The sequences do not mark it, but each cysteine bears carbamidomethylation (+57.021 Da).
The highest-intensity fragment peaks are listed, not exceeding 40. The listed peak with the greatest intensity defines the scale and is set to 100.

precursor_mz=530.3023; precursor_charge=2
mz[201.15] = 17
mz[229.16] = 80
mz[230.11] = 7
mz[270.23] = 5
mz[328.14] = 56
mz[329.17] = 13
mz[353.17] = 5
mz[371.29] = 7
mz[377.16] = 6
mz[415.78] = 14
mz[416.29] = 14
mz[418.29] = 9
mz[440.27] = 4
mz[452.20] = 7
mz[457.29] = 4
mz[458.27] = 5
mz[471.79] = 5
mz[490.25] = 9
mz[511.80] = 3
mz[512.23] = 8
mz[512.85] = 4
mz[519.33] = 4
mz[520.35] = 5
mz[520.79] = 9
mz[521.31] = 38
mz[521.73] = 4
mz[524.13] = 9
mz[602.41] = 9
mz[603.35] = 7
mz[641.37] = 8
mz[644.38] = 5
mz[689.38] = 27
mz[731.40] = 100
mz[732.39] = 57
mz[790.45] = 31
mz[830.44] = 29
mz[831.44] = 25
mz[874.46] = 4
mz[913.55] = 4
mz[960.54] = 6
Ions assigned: 416.29 [y4], 602.41 [y6], 689.38 [y7], 790.45 [y8], 452.20 [y9++], 960.54 [y10], 270.23 [b3], 371.29 [b4], 458.27 [b5], 644.38 [b7], 913.55 [b10], 471.79 [y10-H2O++], 353.17 [b4-H2O], 440.27 [b5-H2O], 521.31 [precursor-H2O++]
Best hit: VGLTSADVGIK
Conf.: 50%
Other possibilities: VGITSADVGIK, probability 50%
The I/L forms fit the peaks equally well.
Observed mass: 1058.590 Da

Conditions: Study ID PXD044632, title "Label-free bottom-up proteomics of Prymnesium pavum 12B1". Species: Prymnesium parvum. Sample conditions: strain: 12B1; material: lyophilized cell pellet; extract: tryptic peptides (urea/SDS lysate). The protease here was trypsin. Recorded with CID fragmentation (instrument: Orbitrap Fusion). Expect fragment mass errors of up to 0.5 m/z.